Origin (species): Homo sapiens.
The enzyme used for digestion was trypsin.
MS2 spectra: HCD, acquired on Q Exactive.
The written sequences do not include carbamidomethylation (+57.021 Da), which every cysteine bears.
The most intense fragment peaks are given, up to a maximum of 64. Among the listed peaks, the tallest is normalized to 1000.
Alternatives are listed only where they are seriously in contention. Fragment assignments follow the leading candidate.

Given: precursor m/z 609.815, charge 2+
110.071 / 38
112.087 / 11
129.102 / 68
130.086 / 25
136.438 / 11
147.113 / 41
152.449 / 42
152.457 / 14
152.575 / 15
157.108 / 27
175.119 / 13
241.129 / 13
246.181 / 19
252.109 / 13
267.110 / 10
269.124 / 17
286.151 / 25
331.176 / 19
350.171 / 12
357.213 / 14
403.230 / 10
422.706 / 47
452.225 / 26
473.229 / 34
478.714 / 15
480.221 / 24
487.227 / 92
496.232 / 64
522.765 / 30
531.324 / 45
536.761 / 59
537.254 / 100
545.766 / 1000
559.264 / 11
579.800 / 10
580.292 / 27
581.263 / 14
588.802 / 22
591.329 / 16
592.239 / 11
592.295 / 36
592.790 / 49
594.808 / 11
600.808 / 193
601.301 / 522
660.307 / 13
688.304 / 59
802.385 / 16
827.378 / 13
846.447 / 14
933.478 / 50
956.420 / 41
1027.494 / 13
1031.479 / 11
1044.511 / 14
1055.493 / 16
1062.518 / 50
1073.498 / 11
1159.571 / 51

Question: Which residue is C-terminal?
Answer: K = lysine.

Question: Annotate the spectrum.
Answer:
y1 +K: 147.113
y2 +V: 246.181
y4 +RE: 531.324
y6 +WE: 846.447
y7 +S: 933.478
y8 +E: 1062.518
b2 +RE: 286.151
b4 +SW: 559.264
b5 +E: 688.304
b6^2+ +R: 422.706
b7^2+ +E: 487.227
b8^2+ +V: 536.761
y1-H2O: 129.102
y1-NH3: 130.086
y3-H2O: 357.213
y8-H2O: 1044.511
b2-NH3: 269.124
b6-NH3: 827.378
b7-NH3: 956.420
b7-NH3^2+: 478.714
b8-NH3: 1055.493
a5: 660.307
parent-H2O^2+: 600.808
parent-NH3^2+: 601.301
immonium R-NH3: 112.087

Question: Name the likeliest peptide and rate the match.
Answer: RESWEREVK (near certain, 99%)

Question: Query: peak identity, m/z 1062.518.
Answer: At m/z 1062.518: y8, corresponding to the last 8 residues (ESWEREVK), charge 1+.

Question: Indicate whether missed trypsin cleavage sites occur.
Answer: 2 found, after R1 and R6.